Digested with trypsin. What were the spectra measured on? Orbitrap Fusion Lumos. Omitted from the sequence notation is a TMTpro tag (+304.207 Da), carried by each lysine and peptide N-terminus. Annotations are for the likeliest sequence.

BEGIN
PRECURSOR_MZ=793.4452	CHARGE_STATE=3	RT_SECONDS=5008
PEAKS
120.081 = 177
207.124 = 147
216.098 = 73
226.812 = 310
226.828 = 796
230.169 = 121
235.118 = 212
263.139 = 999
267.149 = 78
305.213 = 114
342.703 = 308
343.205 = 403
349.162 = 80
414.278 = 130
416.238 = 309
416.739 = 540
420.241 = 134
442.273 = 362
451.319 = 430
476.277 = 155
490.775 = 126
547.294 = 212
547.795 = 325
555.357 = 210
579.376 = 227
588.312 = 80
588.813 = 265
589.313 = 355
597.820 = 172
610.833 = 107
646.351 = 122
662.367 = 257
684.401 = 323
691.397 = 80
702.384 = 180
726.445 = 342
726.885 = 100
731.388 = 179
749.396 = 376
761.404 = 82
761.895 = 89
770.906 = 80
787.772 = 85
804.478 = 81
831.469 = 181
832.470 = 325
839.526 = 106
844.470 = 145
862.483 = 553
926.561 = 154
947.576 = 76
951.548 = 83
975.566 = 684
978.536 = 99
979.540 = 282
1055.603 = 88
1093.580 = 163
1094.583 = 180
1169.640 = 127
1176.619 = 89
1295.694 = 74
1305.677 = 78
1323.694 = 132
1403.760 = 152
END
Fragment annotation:
  120.08 F immonium
  305.21 tag ion
  349.16 int PHN
  420.24 b1
  451.32 y1
  579.38 y2
  662.37 b3
  702.38 y9²⁺
  726.45 y3
  726.89 b10²⁺
  731.39 b4-H2O
  749.40 b4
  761.90 b11-NH3²⁺
  787.77 prec-NH3³⁺
  839.53 y4
  844.47 b5-H2O
  862.48 b5
  926.56 y5
  947.58 a6
  975.57 b6
  1055.60 y6
  1169.64 y7
  1403.76 y9
Match: DIESLLPHNESLFQK (confidence 99%)
Mods: only the fixed ones | Molecular formula: C95[13C]14H174N22[15N]4O32 | Calculated mass: 2377.3139 Da | Error: -0.0 ppm | Share of listed intensity explained: 34% | Backbone bonds with an ion: 12 of 14